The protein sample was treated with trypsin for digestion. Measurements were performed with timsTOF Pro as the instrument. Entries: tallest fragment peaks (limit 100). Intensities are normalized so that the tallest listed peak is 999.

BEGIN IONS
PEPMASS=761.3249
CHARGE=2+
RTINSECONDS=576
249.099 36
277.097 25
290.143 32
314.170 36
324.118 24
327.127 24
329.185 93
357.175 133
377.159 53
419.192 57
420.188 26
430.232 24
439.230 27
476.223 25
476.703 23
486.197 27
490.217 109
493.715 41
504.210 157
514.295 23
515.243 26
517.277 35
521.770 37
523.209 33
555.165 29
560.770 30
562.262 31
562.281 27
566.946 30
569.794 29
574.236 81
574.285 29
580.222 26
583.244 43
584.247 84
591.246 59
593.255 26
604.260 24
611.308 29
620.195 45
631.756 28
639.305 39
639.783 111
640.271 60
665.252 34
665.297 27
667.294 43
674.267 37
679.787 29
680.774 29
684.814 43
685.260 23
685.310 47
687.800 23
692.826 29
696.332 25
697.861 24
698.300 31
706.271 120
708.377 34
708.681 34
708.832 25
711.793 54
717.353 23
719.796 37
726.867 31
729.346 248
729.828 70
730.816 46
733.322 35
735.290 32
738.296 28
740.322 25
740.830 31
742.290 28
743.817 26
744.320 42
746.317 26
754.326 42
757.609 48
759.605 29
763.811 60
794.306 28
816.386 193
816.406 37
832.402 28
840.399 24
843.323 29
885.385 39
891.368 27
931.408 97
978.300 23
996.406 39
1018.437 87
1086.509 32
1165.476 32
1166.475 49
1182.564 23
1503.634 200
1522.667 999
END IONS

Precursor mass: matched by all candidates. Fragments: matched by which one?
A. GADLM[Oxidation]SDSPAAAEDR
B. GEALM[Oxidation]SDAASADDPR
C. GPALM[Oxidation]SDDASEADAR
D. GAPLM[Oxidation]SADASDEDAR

Choose A, GADLM[Oxidation]SDSPAAAEDR. In terms of matched b and y ions, the counts are 14 for A, 0 for B, 0 for C and 1 for D.

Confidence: 0.99
Fragment assignments: y2 290.143 | y3 419.192 | y4 490.217 | y7 729.346 | y8 816.386 | y9 931.408 | y10 1018.437 | y11 1165.476 | y11(2+) 583.244 | y12(2+) 639.783 | b4 357.175 | b5 504.210 | b6 591.246 | b7 706.271 | y11-H2O(2+) 574.236 | b5-H2O 486.197